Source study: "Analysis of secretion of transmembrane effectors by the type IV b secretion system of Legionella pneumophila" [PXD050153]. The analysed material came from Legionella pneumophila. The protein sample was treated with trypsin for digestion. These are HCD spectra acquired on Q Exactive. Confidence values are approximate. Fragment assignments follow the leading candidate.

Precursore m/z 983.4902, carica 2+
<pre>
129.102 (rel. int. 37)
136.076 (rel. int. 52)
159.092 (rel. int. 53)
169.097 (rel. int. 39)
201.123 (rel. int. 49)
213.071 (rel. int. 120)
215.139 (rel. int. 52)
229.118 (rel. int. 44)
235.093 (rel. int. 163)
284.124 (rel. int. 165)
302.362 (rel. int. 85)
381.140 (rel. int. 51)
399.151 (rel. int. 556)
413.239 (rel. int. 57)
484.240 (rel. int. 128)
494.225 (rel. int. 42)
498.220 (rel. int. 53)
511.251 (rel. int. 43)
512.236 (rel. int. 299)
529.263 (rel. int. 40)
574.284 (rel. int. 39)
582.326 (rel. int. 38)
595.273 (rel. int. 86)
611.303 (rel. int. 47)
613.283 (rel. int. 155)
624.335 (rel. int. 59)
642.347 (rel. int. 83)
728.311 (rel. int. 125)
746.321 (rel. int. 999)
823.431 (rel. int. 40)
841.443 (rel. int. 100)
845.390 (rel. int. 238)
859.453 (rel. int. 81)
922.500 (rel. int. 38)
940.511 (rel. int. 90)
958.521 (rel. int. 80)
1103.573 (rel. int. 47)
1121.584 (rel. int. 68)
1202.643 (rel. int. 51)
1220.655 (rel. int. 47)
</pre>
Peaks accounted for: y(2) +TD at 235.093, y(7) at 746.321, y(8) +V at 845.390, b(9) at 859.453, b(10) +V at 958.521, b(11) +Y at 1121.584, b(12) +V at 1220.655, y(7)-H2O at 728.311, b(6)-H2O at 529.263, b(7)-H2O at 642.347, b(9)-H2O at 841.443, b(10)-H2O at 940.511, b(11)-H2O at 1103.573, b(12)-H2O at 1202.643, internal-PA at 169.097, internal-SI at 201.123, internal-IT at 215.139, internal-DL at 229.118, internal-PAD at 284.124, internal-PADD at 399.151, internal-PADDL at 512.236, internal-PADDLT at 613.283, imm Y at 136.076
Peptide call: TGSITSIQAVYVPADDLTD 90%
Modifications: none
Theoretical neutral mass: 1964.9579 Da
Precursor mass error: +4.1 ppm
Bond coverage: 5 of 18
From protein: ATP synthase subunit beta (atpD, Q5ZRA1)
Residues: 286-304
Species: Legionella pneumophila
Termini: one end was not made by the enzyme